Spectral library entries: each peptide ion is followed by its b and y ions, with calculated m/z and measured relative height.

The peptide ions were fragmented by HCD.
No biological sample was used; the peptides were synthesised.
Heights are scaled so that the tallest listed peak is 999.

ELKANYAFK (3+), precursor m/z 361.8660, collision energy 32
147.113 = 999 <y1+>
147.594 = 24 <y2++>
183.113 = 28 <y3++>
264.644 = 22 <y4++>
294.181 = 946 <y2+>
357.184 = 5 <y6++>
360.190 = 6 <b6++>
365.218 = 466 <y3+>
421.232 = 23 <y7++>
442.266 = 15 <b4+>
528.282 = 86 <y4+>
556.309 = 11 <b5+>
642.325 = 16 <y5+>
713.362 = 57 <y6+>
841.457 = 6 <y7+>

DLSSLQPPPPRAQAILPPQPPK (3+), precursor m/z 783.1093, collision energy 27
147.113 = 8 <y1+>
229.118 = 36 <b2+>
244.166 = 6 <y2+>
316.150 = 23 <b3+>
332.195 = 7 <y6++>
341.218 = 103 <y3+>
403.182 = 33 <b4+>
516.266 = 53 <b5+>
644.325 = 52 <b6+>
663.382 = 54 <y6+>
741.378 = 10 <b7+>
755.449 = 37 <y14++>
776.466 = 10 <y7+>
803.975 = 95 <y15++>
852.501 = 999 <y16++>
916.531 = 89 <y17++>
1016.589 = 13 <y19++>
1060.105 = 7 <y20++>

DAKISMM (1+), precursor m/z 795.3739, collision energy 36
150.058 = 36 <y1+>
187.071 = 82 <b2+>
281.099 = 83 <y2+>
315.166 = 496 <b3+>
368.131 = 34 <y3+>
428.250 = 999 <b4+>
481.215 = 16 <y4+>
609.310 = 91 <y5+>
646.323 = 100 <b6+>
680.347 = 26 <y6+>

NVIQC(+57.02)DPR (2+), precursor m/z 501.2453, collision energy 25
175.119 = 14 <y1+>
214.119 = 566 <b2+>
272.172 = 846 <y2+>
327.203 = 179 <b3+>
338.148 = 23 <y5++>
387.199 = 22 <y3+>
394.690 = 117 <y6++>
444.224 = 17 <y7++>
455.261 = 31 <b4+>
547.229 = 173 <y4+>
615.292 = 11 <b5+>
675.288 = 509 <y5+>
730.319 = 73 <b6+>
788.372 = 999 <y6+>
887.440 = 8 <y7+>

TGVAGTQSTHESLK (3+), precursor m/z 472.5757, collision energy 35
147.113 = 947 <y1+>
159.076 = 955 <b2+>
258.145 = 458 <b3+>
260.197 = 117 <y2+>
347.229 = 254 <y3+>
465.238 = 172 <y8++>
476.271 = 179 <y4+>
515.762 = 302 <y9++>
544.273 = 808 <y10++>
579.791 = 999 <y11++>
613.330 = 298 <y5+>
629.325 = 233 <y12++>
657.836 = 141 <y13++>
714.378 = 257 <y6+>
801.410 = 767 <y7+>
929.469 = 208 <y8+>
1087.538 = 152 <y10+>

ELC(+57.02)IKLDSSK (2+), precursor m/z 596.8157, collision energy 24
147.113 = 168 <y1+>
234.145 = 49 <y2+>
243.134 = 198 <b2+>
321.177 = 604 <y3+>
403.165 = 405 <b3+>
436.204 = 151 <y4+>
475.752 = 999 <y8++>
516.249 = 101 <b4+>
532.294 = 517 <y9++>
549.288 = 306 <y5+>
677.383 = 519 <y6+>
757.428 = 99 <b6+>
790.467 = 460 <y7+>
872.455 = 377 <b7+>
950.498 = 745 <y8+>
1046.519 = 103 <b9+>

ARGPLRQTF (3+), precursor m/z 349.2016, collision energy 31
166.086 = 706 <y1+>
228.146 = 251 <b2+>
285.167 = 763 <b3+>
326.206 = 999 <b6++>
382.220 = 91 <b4+>
390.235 = 469 <b7++>
440.759 = 110 <b8++>
495.304 = 386 <b5+>
551.294 = 212 <y4+>

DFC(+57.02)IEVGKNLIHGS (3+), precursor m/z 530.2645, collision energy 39
106.050 = 171 <y1+>
163.071 = 65 <y2+>
207.111 = 16 <y4++>
263.103 = 171 <b2+>
300.130 = 999 <y3+>
384.722 = 23 <y7++>
413.214 = 133 <y4+>
423.133 = 124 <b3+>
462.767 = 115 <y9++>
527.288 = 76 <y10++>
583.830 = 71 <y11++>
640.341 = 200 <y6+>
663.845 = 67 <y12++>
768.436 = 48 <y7+>
825.458 = 229 <y8+>
924.526 = 135 <y9+>
1053.569 = 94 <y10+>

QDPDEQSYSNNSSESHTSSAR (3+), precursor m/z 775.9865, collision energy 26
175.119 = 21 <y1+>
244.093 = 280 <b2+>
329.667 = 19 <y6++>
373.183 = 24 <y7++>
420.220 = 50 <y4+>
481.220 = 42 <y9++>
521.268 = 64 <y5+>
524.736 = 54 <y10++>
581.758 = 76 <y11++>
585.215 = 49 <b5+>
638.779 = 133 <y12++>
658.327 = 63 <y6+>
682.295 = 366 <y13++>
713.274 = 39 <b6+>
745.359 = 88 <y7+>
763.827 = 298 <y14++>
800.306 = 16 <b7+>
807.343 = 665 <y15++>
871.372 = 286 <y16++>
874.401 = 18 <y8+>
935.894 = 181 <y17++>
961.433 = 68 <y9+>
963.369 = 20 <b8+>
993.407 = 109 <y18++>
1041.933 = 999 <y19++>
1048.465 = 42 <y10+>
1099.447 = 52 <y20++>
1363.583 = 22 <y13+>

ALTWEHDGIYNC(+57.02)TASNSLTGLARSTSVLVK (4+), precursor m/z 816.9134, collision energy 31
147.113 = 276 <y1+>
185.128 = 164 <b2+>
246.181 = 212 <y2+>
286.176 = 72 <b3+>
359.265 = 142 <y3+>
565.848 = 41 <y11++>
616.372 = 96 <y12++>
650.801 = 51 <b11++>
672.914 = 86 <y13++>
716.430 = 157 <y14++>
773.452 = 212 <y15++>
816.968 = 999 <y16++>
852.486 = 577 <y17++>
903.010 = 470 <y18++>
910.405 = 183 <b8+>
960.584 = 36 <y9+>
983.025 = 158 <y19++>
1023.489 = 399 <b9+>
1027.508 = 86 <y28+++>
1040.047 = 100 <y20++>
1121.578 = 28 <y21++>
1130.689 = 32 <y11+>
1186.553 = 184 <b10+>
1188.550 = 73 <b22++>
1231.737 = 63 <y12+>
1300.596 = 105 <b11+>

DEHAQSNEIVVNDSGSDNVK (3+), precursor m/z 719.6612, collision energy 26
147.113 = 52 <y1+>
246.181 = 28 <y2+>
360.224 = 38 <y3+>
382.136 = 8 <b3+>
453.173 = 16 <b4+>
456.178 = 442 <b8++>
468.207 = 85 <y9++>
475.251 = 47 <y4+>
512.720 = 445 <b9++>
517.741 = 161 <y10++>
562.254 = 497 <b10++>
567.275 = 73 <y11++>
581.231 = 66 <b5+>
611.789 = 67 <b11++>
619.305 = 255 <y6+>
668.263 = 35 <b6+>
706.337 = 422 <y7+>
726.323 = 57 <b13++>
769.840 = 12 <b14++>
782.306 = 66 <b7+>
821.364 = 444 <y8+>
911.349 = 960 <b8+>
935.406 = 999 <y9+>
1005.935 = 11 <b19++>
1024.433 = 840 <b9+>
1034.475 = 676 <y10+>
1123.501 = 566 <b10+>
1133.543 = 290 <y11+>
1222.570 = 89 <b11+>
1246.627 = 12 <y12+>

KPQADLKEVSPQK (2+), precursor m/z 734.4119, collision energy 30
226.155 = 96 <b2+>
372.224 = 514 <y3+>
459.256 = 210 <y4+>
540.278 = 100 <b5+>
621.838 = 93 <y11++>
653.362 = 129 <b6+>
661.359 = 146 <b12++>
670.364 = 999 <y12++>
687.367 = 97 <y6+>
928.546 = 146 <y8+>
1009.568 = 167 <b9+>
1043.573 = 179 <y9+>
1096.600 = 298 <b10+>
1114.610 = 162 <y10+>
1242.669 = 136 <y11+>

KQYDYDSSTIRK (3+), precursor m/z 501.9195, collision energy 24
147.113 = 53 <y1+>
208.653 = 9 <y3++>
257.161 = 45 <b2+>
259.176 = 101 <y4++>
268.129 = 10 <b4++>
302.692 = 186 <y5++>
303.214 = 41 <y2+>
346.208 = 999 <y6++>
349.661 = 12 <b5++>
403.722 = 119 <y7++>
407.174 = 109 <b6++>
416.298 = 171 <y3+>
420.224 = 45 <b3+>
450.690 = 53 <b7++>
485.254 = 290 <y8++>
517.346 = 329 <y4+>
535.251 = 287 <b4+>
542.767 = 74 <y9++>
604.378 = 268 <y5+>
624.299 = 403 <y10++>
679.323 = 222 <b11++>
688.328 = 552 <y11++>
691.410 = 214 <y6+>
698.314 = 97 <b5+>
806.437 = 65 <y7+>
813.341 = 305 <b6+>
900.373 = 52 <b7+>
987.405 = 18 <b8+>
1084.527 = 19 <y9+>
1088.453 = 4 <b9+>

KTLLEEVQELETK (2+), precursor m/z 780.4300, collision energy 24
147.113 = 227 <y1+>
230.150 = 355 <b2+>
248.160 = 985 <y2+>
343.234 = 181 <b3+>
377.203 = 314 <y3+>
456.318 = 427 <b4+>
490.287 = 382 <y4+>
535.790 = 78 <b9++>
585.361 = 259 <b5+>
592.332 = 31 <b10++>
609.317 = 25 <y10++>
619.330 = 211 <y5+>
656.853 = 74 <b11++>
665.859 = 33 <y11++>
707.377 = 148 <b12++>
714.403 = 225 <b6+>
716.383 = 140 <y12++>
747.388 = 399 <y6+>
813.472 = 335 <b7+>
846.457 = 349 <y7+>
941.530 = 176 <b8+>
975.499 = 587 <y8+>
1070.573 = 342 <b9+>
1104.542 = 999 <y9+>
1183.657 = 258 <b10+>
1217.626 = 586 <y10+>
1312.699 = 568 <b11+>
1330.710 = 539 <y11+>
1413.747 = 246 <b12+>
1431.758 = 557 <y12+>